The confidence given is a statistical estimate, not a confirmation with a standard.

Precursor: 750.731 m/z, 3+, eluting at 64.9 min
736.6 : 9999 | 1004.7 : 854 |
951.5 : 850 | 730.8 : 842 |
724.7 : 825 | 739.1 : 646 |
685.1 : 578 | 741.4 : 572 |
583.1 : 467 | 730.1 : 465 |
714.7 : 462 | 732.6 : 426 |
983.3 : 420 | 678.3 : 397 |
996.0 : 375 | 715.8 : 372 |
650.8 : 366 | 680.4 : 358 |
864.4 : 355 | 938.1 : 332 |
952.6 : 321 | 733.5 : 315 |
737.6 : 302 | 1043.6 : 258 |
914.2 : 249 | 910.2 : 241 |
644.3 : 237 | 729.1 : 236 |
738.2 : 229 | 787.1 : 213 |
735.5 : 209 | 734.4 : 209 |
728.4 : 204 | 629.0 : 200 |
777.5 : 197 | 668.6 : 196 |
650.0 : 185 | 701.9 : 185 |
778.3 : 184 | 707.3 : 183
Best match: IEAQNKPFDAK(+57.02)SSVFVVDAK
ID confidence: outside chance, 15%
Competing matches: (+57.02)-IEAQNKPFDAKSSVFVVDAK (outside chance, 10%); IEAQNK(+57.02)PFDAKSSVFVVDAK (outside chance, 10%)
The doubt is over which residue is modified.
Peaks accounted for (first sequence):
678.3 → y6
735.5 → y13^2+
864.4 → y8
951.5 → y9
952.6 → y9 iso1
1004.7 → y18^2+

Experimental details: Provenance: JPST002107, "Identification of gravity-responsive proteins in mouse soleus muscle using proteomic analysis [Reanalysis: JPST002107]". Species: Mus musculus. The sample: strain: C57BL/6J; material: soleus muscle; treatment: hindlimb unloading. The protease used was trypsin. Acquisition was done on LTQ Orbitrap Elite. Fragments were measured at unit resolution, so match them within 0.5 m/z.